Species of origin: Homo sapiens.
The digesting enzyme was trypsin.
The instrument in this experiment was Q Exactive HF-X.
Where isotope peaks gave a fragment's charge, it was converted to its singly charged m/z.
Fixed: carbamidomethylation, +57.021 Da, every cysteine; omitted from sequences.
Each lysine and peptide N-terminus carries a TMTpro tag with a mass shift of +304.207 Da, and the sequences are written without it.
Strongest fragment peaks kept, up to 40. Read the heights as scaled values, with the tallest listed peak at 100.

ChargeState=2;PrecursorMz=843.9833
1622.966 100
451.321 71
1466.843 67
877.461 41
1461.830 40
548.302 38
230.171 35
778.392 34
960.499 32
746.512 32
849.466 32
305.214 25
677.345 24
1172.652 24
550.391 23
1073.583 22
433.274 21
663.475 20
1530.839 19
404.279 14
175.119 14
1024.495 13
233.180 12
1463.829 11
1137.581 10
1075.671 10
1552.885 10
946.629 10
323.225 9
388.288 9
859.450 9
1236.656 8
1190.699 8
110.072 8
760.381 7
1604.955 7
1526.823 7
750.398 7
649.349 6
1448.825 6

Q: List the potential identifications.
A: QDETVM[+15.9949]LVK
Assignment confidence: secure

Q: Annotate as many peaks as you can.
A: 451.321: y1, 550.391: y2, 663.475: y3, 433.274: b1, 548.302: b2, 677.345: b3, 778.392: b4, 877.461: b5, 1024.495: b6, 1137.581: b7, 1236.656: b8, 746.512: y4-CH4SO, 946.629: y6-CH4SO, 1075.671: y7-CH4SO, 1190.699: y8-CH4SO, 760.381: b4-H2O, 859.450: b5-H2O, 960.499: b6-CH4SO, 1073.583: b7-CH4SO, 1172.652: b8-CH4SO, 649.349: a3, 750.398: a4, 849.466: a5, 305.214: whole tag

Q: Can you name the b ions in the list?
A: b1, b2, b3, b4, b5, b6, b7 and b8.

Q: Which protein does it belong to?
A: Reticulon-4 (RTN4, Q9NQC3), residues 760 to 768.

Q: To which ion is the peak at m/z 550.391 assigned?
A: At m/z 550.391: y2, corresponding to the last 2 residues (VK), charge 1+.

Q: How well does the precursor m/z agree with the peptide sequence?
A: The m/z should be 843.9832 in theory, so the error is +0.1 ppm.